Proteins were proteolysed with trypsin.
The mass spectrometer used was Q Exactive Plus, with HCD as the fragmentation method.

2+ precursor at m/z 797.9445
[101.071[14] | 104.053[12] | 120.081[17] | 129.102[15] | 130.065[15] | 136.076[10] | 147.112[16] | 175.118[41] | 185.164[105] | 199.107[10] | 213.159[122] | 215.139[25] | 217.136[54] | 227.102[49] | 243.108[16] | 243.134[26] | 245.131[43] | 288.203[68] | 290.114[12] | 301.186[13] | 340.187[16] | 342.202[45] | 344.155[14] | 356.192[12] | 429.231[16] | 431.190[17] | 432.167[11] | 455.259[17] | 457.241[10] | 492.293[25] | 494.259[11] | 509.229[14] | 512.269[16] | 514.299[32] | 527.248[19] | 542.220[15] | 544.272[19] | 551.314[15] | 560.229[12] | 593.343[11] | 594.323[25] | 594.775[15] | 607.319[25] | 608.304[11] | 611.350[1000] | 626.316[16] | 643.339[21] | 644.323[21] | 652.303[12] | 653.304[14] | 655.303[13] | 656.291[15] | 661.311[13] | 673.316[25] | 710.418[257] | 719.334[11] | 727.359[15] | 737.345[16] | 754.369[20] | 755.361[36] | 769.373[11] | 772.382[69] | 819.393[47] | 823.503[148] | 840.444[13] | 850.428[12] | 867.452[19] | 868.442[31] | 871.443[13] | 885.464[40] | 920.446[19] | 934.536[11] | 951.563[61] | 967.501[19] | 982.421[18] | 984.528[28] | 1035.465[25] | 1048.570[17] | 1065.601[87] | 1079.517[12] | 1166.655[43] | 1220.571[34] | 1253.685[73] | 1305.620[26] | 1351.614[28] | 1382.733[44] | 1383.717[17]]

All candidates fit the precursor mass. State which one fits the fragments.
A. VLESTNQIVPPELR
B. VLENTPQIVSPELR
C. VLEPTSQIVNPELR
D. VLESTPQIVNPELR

VLESTNQIVPPELR, choice A.

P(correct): 99%
Assigned peaks:
101.07: imm(Q)
175.12: y1
185.16: a2
199.11: int(PE-CO)
213.16: b2
215.14: int(LE-CO)
227.10: int(PE)
243.11: int(NQ)
243.13: int(LE)
288.20: y2
340.19: int(PEL)
342.20: b3
344.16: int(TNQ)
356.19: int(NQI)
429.23: b4
431.19: int(STNQ)
455.26: int(NQIV)
457.24: int(TNQI)
512.27: b5-H2O
514.30: y4
593.34: y5-H2O
594.32: y5-NH3
611.35: y5
626.32: b6-H2O
644.32: b6
710.42: y6
754.37: b7-H2O
755.36: b7-NH3
772.38: b7
823.50: y7
867.45: b8-H2O
868.44: b8-NH3
885.46: b8
934.54: y8-NH3
951.56: y8
967.50: b9-NH3
984.53: b9
1048.57: y9-NH3
1065.60: y9
1166.66: y10
1253.69: y11
1382.73: y12